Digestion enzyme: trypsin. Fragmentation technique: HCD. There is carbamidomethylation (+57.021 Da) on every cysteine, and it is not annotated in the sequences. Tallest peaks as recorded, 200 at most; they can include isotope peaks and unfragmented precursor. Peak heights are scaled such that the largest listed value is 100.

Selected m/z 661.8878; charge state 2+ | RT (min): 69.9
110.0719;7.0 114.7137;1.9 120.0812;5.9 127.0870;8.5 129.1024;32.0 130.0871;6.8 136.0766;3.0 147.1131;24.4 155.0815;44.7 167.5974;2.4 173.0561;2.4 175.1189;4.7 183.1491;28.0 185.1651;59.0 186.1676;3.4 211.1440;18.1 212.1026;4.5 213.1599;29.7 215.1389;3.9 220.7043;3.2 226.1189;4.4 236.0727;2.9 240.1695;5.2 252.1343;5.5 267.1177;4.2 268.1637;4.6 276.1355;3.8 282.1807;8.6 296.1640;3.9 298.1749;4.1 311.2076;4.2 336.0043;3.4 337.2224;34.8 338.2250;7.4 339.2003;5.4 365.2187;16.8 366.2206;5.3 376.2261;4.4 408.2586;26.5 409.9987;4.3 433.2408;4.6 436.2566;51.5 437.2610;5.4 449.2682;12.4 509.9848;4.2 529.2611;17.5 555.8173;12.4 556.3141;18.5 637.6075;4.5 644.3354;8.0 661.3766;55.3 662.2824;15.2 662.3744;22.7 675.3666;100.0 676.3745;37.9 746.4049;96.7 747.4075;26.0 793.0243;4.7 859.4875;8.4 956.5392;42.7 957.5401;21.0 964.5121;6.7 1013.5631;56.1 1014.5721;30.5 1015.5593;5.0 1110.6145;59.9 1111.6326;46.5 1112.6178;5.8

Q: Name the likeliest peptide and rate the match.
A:
1) VLPGPIAPESSKK (prob. 0.99)

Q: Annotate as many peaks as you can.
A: 127.09 = internal PG-CO, 129.10 = y1-H2O, 130.09 = y1-NH3, 147.11 = y1, 155.08 = internal PG, 183.15 = internal LP-CO, 185.17 = a2, 186.17 = a2 isotope, 211.14 = internal LP, 213.16 = b2, 252.13 = internal PGP, 268.16 = internal LPG, 282.18 = internal PIA, 339.20 = internal GPIA, 365.22 = internal LPGP, 366.22 = internal LPGP isotope, 436.26 = internal PGPIA, 437.26 = internal PGPIA isotope, 449.27 = y4, 529.26 = internal PESSK, 675.37 = y6, 676.37 = y6 isotope, 746.40 = y7, 747.41 = y7 isotope, 859.49 = y8, 956.54 = y9, 957.54 = y9 isotope, 1013.56 = y10, 1014.57 = y10 isotope, 1110.61 = y11

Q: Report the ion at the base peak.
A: The ion y6 gives the peak at m/z 675.3666; it corresponds to the last 6 residues (PESSKK), charge 1+.

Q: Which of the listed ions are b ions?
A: b2.

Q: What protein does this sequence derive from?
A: Chromodomain-helicase-DNA-binding protein 8 (CHD8, Q9HCK8), residues 2405 to 2417.

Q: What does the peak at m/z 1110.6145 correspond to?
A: Ion: y11. m/z: 1110.6145. Corresponds to the last 11 residues (PGPIAPESSKK), charge 1+.